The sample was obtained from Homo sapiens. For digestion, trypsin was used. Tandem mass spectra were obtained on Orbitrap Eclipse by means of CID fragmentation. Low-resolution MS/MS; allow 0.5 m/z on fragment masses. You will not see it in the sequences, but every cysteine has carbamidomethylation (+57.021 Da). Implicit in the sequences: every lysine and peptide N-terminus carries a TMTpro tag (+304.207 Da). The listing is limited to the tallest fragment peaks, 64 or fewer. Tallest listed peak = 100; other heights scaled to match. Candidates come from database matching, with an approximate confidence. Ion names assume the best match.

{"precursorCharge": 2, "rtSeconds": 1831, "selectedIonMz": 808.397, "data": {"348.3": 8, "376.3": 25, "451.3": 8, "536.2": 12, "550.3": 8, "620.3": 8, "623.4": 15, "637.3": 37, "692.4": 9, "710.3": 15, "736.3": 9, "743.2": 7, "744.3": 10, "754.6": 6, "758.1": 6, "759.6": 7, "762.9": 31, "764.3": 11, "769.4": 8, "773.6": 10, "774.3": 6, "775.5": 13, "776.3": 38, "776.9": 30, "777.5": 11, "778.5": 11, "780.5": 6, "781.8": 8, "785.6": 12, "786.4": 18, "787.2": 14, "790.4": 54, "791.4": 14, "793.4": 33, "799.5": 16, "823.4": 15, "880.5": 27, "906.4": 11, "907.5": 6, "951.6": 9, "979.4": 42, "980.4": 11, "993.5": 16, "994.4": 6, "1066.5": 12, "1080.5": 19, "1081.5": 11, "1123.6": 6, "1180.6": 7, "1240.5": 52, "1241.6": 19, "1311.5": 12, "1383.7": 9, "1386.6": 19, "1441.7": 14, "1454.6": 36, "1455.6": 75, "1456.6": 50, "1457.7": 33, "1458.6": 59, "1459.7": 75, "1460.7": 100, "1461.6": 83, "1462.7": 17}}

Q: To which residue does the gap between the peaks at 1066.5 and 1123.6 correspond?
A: It works out to 57.1, which fits glycine (G) (residue mass 57.0).

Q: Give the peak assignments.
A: y12 (1240.5) | b7 (979.4) | y6 (637.3) | y8 (793.4) | b6 (880.5) | b1 (376.3) | y11 (1080.5) | y12 iso1 (1241.6) | precursor-H2O^2 (799.5) | y10 (993.5) | b4 (710.3) | b3 (623.4) | b5 (823.4) | b12 (1441.7) | b8 (1066.5) | b2 (536.2) | b7 iso1 (980.4) | y11 iso1 (1081.5) | y9 (906.4) | b4-H2O (692.4) | y7 (736.3) | a7 (951.6) | y5 (550.3) | y6-NH3 (620.3) | a1 (348.3) | b10 (1180.6) | y10 iso1 (994.4) | b9 (1123.6) | y9 iso1 (907.5)

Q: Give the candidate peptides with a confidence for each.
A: ACSSLGVSGGTCR, probability 0.99

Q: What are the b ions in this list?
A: b1, b2, b3, b4, b5, b6, b7, b8, b9, b10 and b12.